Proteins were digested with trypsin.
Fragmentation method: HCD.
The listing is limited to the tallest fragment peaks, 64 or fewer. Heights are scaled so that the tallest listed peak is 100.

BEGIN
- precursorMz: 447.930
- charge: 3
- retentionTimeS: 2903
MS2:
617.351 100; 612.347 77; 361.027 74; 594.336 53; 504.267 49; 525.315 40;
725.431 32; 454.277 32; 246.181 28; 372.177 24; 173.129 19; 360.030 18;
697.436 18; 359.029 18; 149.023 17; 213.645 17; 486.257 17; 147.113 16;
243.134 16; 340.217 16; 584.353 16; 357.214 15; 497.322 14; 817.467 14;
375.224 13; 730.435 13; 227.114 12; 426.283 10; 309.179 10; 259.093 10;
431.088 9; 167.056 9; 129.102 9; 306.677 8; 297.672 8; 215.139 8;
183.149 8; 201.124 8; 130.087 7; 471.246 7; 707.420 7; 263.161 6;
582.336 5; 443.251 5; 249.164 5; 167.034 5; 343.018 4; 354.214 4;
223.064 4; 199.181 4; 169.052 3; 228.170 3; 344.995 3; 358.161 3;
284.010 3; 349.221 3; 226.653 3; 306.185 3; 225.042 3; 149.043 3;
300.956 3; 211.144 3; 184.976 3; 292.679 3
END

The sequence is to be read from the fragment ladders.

Precursor m/z = 447.930, charge = 3+, neutral mass = 1340.768 Da.

y ladder, read from the C-terminal end, beginning with water plus a proton (19.018):
y1 147.113: +128.095 = K
y2 246.181: +99.068 = V
y3 375.224: +129.043 = E
y4 504.267: +129.043 = E
y5 617.351: +113.084 = L/I
y6 730.435: +113.084 = L/I
y7 817.467: +87.032 = S
Subtract the last y ion from the whole peptide (MH+): 524.31 = a stretch that the mass alone does not identify

b series, read from the N-terminus, beginning at a proton (1.007):
b? 454.277: +453.270 = a stretch that the mass alone does not identify
b? 525.315: +71.038 = A
b? 612.347: +87.032 = S
b? 725.431: +113.084 = L/I

Combined: [453.270]ASLLEEVK. These steps give only the mass of each gap. Leu and Ile weigh the same, so both are written L.

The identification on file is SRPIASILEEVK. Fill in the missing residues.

SRPI weighs 453.270, for the gap of 453.270.
The peptide's calculated mass is 1340.766 Da.

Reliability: 0.99
Peak annotations: 129.10 is y1-H2O, 130.09 is y1-NH3, 147.11 is y1, 173.13 is internal SI-CO, 183.15 is internal PI-CO, 201.12 is internal SI, 211.14 is internal PI, 215.14 is internal LE-CO, 227.11 is b2-NH3, 228.17 is y2-H2O, 243.13 is internal LE, 246.18 is y2, 259.09 is internal EE, 263.16 is b5++, 297.67 is b6-H2O++, 306.68 is b6++, 309.18 is y5++, 354.21 is b7-H2O++, 357.21 is y3-H2O, 358.16 is internal EEV, 372.18 is internal LEE, 375.22 is y3, 426.28 is a4, 443.25 is internal SILE, 454.28 is b4, 471.25 is internal LEEV, 486.26 is y4-H2O, 497.32 is a5, 504.27 is y4, 525.32 is b5, 584.35 is a6, 594.34 is b6-H2O, 612.35 is b6, 617.35 is y5, 697.44 is a7, 707.42 is b7-H2O, 725.43 is b7, 730.44 is y6, 817.47 is y7